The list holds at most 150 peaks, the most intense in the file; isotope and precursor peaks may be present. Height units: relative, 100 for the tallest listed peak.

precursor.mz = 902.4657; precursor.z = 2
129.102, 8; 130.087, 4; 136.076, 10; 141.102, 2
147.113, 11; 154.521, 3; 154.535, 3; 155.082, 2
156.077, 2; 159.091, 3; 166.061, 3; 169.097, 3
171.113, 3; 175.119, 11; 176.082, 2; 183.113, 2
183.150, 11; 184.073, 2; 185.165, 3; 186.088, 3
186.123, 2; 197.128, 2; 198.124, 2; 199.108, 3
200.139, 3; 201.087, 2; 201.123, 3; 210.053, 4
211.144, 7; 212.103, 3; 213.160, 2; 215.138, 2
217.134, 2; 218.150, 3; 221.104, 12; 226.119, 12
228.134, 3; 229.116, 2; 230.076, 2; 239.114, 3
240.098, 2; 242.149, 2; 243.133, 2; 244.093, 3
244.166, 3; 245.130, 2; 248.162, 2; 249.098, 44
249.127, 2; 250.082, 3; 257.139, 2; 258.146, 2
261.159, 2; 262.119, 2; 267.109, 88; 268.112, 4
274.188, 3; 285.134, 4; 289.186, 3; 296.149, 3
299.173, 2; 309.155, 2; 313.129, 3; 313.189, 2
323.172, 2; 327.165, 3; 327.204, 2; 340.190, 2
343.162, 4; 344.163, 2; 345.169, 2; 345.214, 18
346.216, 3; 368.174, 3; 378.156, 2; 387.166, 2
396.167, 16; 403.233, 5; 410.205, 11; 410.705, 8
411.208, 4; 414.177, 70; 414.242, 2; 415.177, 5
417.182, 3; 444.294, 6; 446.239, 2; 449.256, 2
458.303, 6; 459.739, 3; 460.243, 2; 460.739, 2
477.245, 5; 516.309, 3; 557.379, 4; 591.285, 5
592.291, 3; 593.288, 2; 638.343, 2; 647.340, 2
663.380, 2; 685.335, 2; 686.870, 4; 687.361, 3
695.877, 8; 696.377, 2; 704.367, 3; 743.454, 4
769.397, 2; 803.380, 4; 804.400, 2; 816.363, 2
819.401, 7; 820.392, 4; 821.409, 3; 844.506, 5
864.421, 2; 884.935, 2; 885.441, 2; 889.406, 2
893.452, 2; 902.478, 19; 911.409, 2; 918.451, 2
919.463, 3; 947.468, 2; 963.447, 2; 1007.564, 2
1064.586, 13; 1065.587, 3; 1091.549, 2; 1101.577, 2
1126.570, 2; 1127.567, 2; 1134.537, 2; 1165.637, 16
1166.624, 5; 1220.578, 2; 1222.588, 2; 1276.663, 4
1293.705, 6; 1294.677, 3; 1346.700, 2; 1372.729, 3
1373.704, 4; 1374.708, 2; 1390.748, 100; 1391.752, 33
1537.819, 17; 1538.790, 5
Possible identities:
1. EHFPQTGYTWIGLVR	99%
Elemental formula: C85H122N22O22
Calculated mass: 1802.9104 Da
Error: +3.6 ppm
Backbone bonds with an ion: 12 of 14
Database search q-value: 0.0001
Source protein: C-type lectin domain-containing protein (clec-266, H2KZ07)
Protein positions: 143-157
Observed mass: 1802.917 Da
Stretches of unproven order: E1-H2, G12-L13
Peak assignments: [(136.076, "imm Y"), (159.091, "imm W"), (171.113, "int IG"), (175.119, "y1"), (185.165, "int LV-CO"), (198.124, "int PQ-CO"), (213.160, "int LV"), (217.134, "int FP-CO"), (226.119, "int PQ"), (239.114, "a2"), (245.130, "int FP"), (249.098, "b2-H2O"), (257.139, "int HF-CO"), (267.109, "b2"), (268.112, "b2 M+1"), (274.188, "y2"), (285.134, "int HF"), (309.155, "int PQT-H2O"), (327.165, "int PQT"), (396.167, "b3-H2O"), (414.177, "b3"), (414.242, "y7-NH3 2+"), (415.177, "b3 M+1"), (444.294, "y4"), (557.379, "y5"), (638.343, "y11-H2O 2+"), (686.870, "y12-H2O 2+"), (687.361, "y12-NH3 2+"), (695.877, "y12 2+"), (696.377, "y12 2+ M+1"), (743.454, "y6"), (844.506, "y7"), (893.452, "precursor-H2O 2+"), (1007.564, "y8"), (1064.586, "y9"), (1065.587, "y9 M+1"), (1165.637, "y10"), (1276.663, "y11-NH3"), (1293.705, "y11"), (1372.729, "y12-H2O"), (1373.704, "y12-NH3"), (1374.708, "y12-NH3 M+1"), (1390.748, "y12"), (1391.752, "y12 M+1"), (1537.819, "y13")]

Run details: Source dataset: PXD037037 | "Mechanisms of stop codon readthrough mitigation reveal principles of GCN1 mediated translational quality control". Organisms in this study: Caenorhabditis elegans and Homo sapiens. Peptides were produced with trypsin as the protease. Instrument used: Q Exactive HF. Fragmentation used: HCD.